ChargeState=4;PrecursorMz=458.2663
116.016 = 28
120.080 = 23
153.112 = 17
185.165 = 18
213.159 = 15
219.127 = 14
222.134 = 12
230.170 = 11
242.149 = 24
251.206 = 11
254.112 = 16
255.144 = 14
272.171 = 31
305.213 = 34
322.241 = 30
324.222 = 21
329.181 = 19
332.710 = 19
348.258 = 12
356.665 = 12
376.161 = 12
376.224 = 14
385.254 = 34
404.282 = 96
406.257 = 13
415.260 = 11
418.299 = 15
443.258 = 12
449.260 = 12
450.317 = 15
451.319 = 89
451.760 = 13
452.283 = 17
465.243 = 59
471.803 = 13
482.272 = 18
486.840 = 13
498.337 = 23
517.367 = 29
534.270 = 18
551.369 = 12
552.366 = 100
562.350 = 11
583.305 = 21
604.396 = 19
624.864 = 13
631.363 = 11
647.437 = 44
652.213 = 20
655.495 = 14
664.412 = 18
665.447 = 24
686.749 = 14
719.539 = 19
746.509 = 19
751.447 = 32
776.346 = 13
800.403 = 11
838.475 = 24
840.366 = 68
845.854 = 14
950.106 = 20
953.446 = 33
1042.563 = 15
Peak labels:
* 242.15 = int. GAI
* 305.21 = cleaved tag
* 324.22 = y(3)-H2O++
* 329.18 = int. SGAI
* 451.32 = y(1)+
* 465.24 = b(1)+
* 486.84 = y(6)-H2O++
* 552.37 = y(2)+
* 647.44 = y(3)-H2O+
* 665.45 = y(3)+
* 746.51 = y(4)-H2O+
* 840.37 = b(5)+
* 953.45 = b(6)+
Peptide: [TMTpro]-C[Carbamidomethyl]C[Carbamidomethyl]SGAIIVLTK[TMTpro]
Conf.: secure
Molecular formula: C67[13C]14H142N16[15N]4O22S2; Monoisotopic mass: 1829.0400 Da; Error: -2.1 ppm; Share of listed intensity explained: 37%; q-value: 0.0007; From protein: Pyruvate kinase PKM (PKM, P14618); Position in protein: 423-433; Taxon: Homo sapiens; Neutral mass: 1829.036 Da; Residues whose order the peaks leave open: C2-A5, I7-V8

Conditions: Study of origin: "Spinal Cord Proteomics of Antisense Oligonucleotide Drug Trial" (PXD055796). The specimen is from Homo sapiens. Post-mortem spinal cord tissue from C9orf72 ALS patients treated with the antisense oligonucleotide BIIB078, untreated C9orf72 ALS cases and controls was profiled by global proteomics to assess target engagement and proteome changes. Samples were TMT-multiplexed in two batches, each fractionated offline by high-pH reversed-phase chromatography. The sample: run type: fraction series; material: spinal cord tissue; extract: high-pH reversed-phase peptide fraction; fraction: 23. The protease used was trypsin. Instrument: Orbitrap Astral, HCD.